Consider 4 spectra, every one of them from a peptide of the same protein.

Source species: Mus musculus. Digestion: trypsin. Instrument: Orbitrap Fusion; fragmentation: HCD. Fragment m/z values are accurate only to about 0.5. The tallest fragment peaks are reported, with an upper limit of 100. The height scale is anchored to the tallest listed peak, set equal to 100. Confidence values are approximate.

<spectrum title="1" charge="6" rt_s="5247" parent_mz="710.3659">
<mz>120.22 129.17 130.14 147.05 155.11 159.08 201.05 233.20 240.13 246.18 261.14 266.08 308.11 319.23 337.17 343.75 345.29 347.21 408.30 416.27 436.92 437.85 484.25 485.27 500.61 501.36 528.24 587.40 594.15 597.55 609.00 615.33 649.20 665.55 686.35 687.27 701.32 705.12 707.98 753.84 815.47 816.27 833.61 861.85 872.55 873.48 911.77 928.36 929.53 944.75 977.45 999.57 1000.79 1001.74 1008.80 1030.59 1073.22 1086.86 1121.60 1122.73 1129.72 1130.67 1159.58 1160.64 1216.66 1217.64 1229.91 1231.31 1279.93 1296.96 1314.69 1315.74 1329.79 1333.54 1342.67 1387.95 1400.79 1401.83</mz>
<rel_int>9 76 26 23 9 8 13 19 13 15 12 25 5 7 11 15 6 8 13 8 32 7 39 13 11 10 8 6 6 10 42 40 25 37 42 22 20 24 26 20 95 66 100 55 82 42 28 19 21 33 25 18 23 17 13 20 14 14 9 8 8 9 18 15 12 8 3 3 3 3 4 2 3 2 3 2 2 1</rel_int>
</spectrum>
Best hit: HQAFMAELASNKEWLDKIEKEGMQLISEKPETEAVVK
Confidence: 99%
Assigned peaks: 120.22 is F immonium; 129.17 is y1-18; 147.05 is y1; 159.08 is W immonium; 246.18 is y2; 266.08 is b2; 308.11 is b5^2+; 319.23 is b3-18; 337.17 is b3; 343.75 is b6^2+; 345.29 is y3; 408.30 is b7^2+; 416.27 is y4; 436.92 is y8^2+; 484.25 is b4; 485.27 is b4 13C; 587.40 is a5; 609.00 is y11^2+; 615.33 is b5; 686.35 is b6; 687.27 is b6 13C; 705.12 is b18^3+; 753.84 is y20^3+; 815.47 is b7; 872.55 is y8; 873.48 is y8 13C; 928.36 is b8; 944.75 is y17^2+; 977.45 is y25^3+; 999.57 is b9; 1000.79 is y9 or b17^2+; 1008.80 is y18^2+; 1073.22 is y19^2+; 1121.60 is b19^2+; 1216.66 is y11; 1217.64 is y11 13C; 1329.79 is y12; 1400.79 is y24^2+

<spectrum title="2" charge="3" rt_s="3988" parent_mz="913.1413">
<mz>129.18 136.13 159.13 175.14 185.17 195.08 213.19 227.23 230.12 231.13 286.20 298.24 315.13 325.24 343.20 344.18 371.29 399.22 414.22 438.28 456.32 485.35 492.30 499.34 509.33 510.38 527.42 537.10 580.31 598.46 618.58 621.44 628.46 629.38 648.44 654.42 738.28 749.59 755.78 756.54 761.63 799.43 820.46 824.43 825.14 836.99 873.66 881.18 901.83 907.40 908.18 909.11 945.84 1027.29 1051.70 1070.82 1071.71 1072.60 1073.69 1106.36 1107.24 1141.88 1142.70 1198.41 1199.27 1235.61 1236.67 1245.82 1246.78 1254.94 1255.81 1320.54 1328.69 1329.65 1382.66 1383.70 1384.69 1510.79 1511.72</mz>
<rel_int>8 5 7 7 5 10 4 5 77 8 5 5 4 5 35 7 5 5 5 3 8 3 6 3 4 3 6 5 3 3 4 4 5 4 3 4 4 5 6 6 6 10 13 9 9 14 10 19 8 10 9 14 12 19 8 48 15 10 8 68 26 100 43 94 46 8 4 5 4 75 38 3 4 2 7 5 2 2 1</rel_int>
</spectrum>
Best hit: TQILAASYELHKFYHDAKEIFGR
Confidence: 99%
Assigned peaks: 136.13 is Y immonium; 175.14 is y1; 213.19 is b2-17; 230.12 is b2; 315.13 is a3; 325.24 is b3-18; 343.20 is b3; 438.28 is b4-18; 456.32 is b4; 492.30 is y4; 499.34 is a5; 509.33 is b5-18; 527.42 is b5; 580.31 is b6-18; 598.46 is b6; 621.44 is y5; 799.43 is y20^3+; 820.46 is y7; 824.43 is y13^2+ or b14-18^2+; 836.99 is y21^3+; 873.66 is y22-18^3+; 881.18 is y14^2+; 901.83 is b15^2+; 907.40 is p-18^3+; 945.84 is y15^2+; 1027.29 is y16^2+; 1070.82 is y17^2+; 1106.36 is y18^2+; 1141.88 is y19^2+; 1198.41 is y20^2+; 1235.61 is y10; 1236.67 is y10 13C; 1254.94 is y21^2+; 1382.66 is y11; 1383.70 is y11 13C; 1510.79 is y12; 1511.72 is y12 13C

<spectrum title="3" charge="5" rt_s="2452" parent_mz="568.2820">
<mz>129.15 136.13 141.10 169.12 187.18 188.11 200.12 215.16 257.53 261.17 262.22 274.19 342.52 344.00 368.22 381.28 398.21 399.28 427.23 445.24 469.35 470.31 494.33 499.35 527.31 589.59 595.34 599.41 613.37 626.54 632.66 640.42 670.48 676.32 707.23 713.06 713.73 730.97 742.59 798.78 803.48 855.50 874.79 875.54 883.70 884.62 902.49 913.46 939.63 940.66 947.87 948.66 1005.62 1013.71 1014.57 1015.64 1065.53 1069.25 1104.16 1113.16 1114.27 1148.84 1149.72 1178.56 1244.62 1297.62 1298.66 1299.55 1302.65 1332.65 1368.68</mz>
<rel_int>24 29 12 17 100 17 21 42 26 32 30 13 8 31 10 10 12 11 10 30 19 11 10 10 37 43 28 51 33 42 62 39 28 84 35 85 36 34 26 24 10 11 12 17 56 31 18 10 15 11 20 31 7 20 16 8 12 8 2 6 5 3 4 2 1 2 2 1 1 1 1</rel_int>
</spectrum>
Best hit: TLETPAAQMEGFLNRKHEWEAHNK
Confidence: 99%
Assigned peaks: 129.15 is y1-18; 187.18 is a2; 215.16 is b2; 261.17 is y2; 381.28 is y3-17; 398.21 is y3; 427.23 is b4-18; 445.24 is b4; 469.35 is y4; 589.59 is y14^3+; 595.34 is b6-18; 613.37 is b6; 632.66 is y15^3+; 676.32 is y16^3+; 742.59 is y18^3+; 798.78 is y20^3+; 883.70 is y14^2+; 913.46 is y7; 947.87 is y15^2+; 1013.71 is y16^2+; 1104.16 is y18-18^2+; 1113.16 is y18^2+; 1148.84 is y19^2+; 1178.56 is y9

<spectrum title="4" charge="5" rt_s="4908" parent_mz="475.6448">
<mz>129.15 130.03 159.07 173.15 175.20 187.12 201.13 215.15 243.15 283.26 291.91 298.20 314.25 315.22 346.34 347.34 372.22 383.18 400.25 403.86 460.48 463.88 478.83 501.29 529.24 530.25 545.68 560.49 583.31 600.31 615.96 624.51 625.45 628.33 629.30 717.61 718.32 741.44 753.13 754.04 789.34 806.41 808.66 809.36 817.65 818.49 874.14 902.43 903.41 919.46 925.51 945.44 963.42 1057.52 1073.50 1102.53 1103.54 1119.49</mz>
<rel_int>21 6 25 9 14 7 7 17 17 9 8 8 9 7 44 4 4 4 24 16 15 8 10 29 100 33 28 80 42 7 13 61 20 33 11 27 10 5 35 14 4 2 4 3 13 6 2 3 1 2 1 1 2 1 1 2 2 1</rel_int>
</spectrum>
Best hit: RENEVLEAWKSLLDACEGRR
Confidence: 99%
Assigned peaks: 129.15 is a1; 159.07 is W immonium; 175.20 is y1; 314.25 is y2-17; 346.34 is y6^2+; 372.22 is a3; 383.18 is b3-17; 400.25 is b3; 403.86 is y7^2+; 460.48 is y8^2+; 478.83 is y12^3+; 501.29 is a4; 529.24 is b4; 530.25 is b4 13C; 545.68 is y14^3+; 560.49 is y10^2+; 583.31 is y15^3+; 600.31 is a5; 624.51 is y11^2+; 628.33 is b5 or b10^2+; 717.61 is y12^2+; 741.44 is b6; 753.13 is y13^2+; 789.34 is y7-17; 806.41 is y7; 808.66 is y14-18^2+; 817.65 is y14^2+; 902.43 is y8-17; 903.41 is y8-17 13C; 919.46 is y8

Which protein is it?
Spectrin beta chain, non-erythrocytic 1 (Sptbn1, Q62261).